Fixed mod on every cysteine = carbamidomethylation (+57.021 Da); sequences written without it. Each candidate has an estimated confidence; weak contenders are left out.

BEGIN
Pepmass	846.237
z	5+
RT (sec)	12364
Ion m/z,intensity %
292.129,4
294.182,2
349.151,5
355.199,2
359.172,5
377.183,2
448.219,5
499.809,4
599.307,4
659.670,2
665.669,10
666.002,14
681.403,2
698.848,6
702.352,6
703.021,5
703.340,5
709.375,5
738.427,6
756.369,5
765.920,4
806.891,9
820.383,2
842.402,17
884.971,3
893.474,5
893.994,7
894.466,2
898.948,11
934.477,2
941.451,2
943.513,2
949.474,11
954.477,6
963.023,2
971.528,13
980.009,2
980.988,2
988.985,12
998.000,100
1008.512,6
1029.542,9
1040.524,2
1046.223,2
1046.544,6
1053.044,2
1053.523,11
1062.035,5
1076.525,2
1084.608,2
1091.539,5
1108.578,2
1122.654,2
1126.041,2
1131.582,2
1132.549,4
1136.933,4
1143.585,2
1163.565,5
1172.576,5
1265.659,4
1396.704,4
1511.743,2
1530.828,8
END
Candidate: FTQAGSEVSALLGRIPSAVGYQPTLATDMGTMQERITTTK
How sure: strong
Share of listed intensity explained: 76%; Backbone bonds with an ion: 18 of 39; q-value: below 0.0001; From protein: ATP synthase F(1) complex catalytic subunit beta, mitochondrial (Atp5f1b, P56480); Location: 311-350; Protein's organism: Mus musculus; Observed mass: 4226.149 Da; Residues whose order the peaks leave open: F1-Q3, G5-V8, S9-L11, G13-R14, P16-A18, V19-G20, G30-K40
Fragment assignments: 1265.659 y11, 1396.704 y12 +M, 698.848 y12++, 1511.743 y13 +D, 756.369 y13++, 806.891 y14++ +T, 842.402 y15++ +A, 898.948 y16++ +L, 949.474 y17++ +T, 998.000 y18++ +P, 665.669 y18+++, 1062.035 y19++ +Q, 1008.512 y28+++, 1046.223 y29+++ +L, 377.183 b3 +FTQ, 448.219 b4 +A, 820.383 b8, 1091.539 b11 +SAL, 709.375 b14++ +LGR, 1530.828 b15 +I, 765.920 b15++, 893.474 b18++ +PSA, 971.528 b20++ +VG, 1053.044 b21++ +Y, 988.985 y18-H2O++, 1053.523 y19-NH3++, 1163.565 y21-NH3++, 359.172 b3-H2O, 884.971 b18-NH3++, 963.023 b20-NH3++, 1108.578 b22-NH3++, 292.129 int YQ, 349.151 int GYQ, 355.199 int PSAV, 599.307 int PTLATD, 666.002 y18+++ M+1

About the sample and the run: The analysed material came from Mus musculus. Recorded for this sample: material: primary hepatocytes; genotype: liver-specific Cluh knockout. Cleaved with trypsin. MS2 spectra: HCD, acquired on Q Exactive.